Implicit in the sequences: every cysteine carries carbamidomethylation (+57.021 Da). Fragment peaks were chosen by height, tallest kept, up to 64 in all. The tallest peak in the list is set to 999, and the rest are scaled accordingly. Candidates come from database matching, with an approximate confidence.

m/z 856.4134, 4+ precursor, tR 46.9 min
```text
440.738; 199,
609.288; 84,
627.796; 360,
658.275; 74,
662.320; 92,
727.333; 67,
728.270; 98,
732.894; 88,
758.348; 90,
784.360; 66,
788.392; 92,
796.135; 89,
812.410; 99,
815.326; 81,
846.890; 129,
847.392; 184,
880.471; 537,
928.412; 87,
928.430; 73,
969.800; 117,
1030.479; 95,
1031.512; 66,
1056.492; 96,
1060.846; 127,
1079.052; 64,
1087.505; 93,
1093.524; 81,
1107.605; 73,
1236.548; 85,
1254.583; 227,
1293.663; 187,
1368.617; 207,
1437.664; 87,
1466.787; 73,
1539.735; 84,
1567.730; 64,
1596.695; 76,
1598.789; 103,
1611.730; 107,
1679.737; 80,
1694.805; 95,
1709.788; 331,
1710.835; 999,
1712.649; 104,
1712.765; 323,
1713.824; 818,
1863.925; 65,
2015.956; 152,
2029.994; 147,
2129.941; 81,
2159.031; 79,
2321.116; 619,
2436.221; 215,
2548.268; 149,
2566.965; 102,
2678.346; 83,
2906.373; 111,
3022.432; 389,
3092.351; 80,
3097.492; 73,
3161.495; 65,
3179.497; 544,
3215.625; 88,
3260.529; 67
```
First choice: SGVSADDNEIIYQSHDVEGLGEGAVPHWELAK - highly likely, 90%
Molecular formula: C149H224N40O53
Intensity explained: 25%
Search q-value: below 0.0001
Annotated peaks: y7++ = 440.738, b8-H2O = 728.270, y15-NH3++ = 788.392, y22+++ = 812.410, y7 = 880.471, b20-H2O++ = 1056.492, y30+++ = 1093.524, y10 = 1107.605, y12 = 1293.663, b20 = 2129.941, y20 = 2159.031, y23 = 2548.268, y26 = 2906.373, b29 = 3092.351, y29-H2O = 3161.495, y29 = 3179.497, y30-H2O = 3260.529

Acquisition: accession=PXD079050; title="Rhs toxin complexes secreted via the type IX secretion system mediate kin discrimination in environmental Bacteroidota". Origin (species): Chryseobacterium nematophagum. Recorded for this sample: material: culture supernatant (secreted proteins); time: overnight culture; extract: TCA precipitation. Proteolytic enzyme: trypsin. The mass spectrometer was timsTOF HT.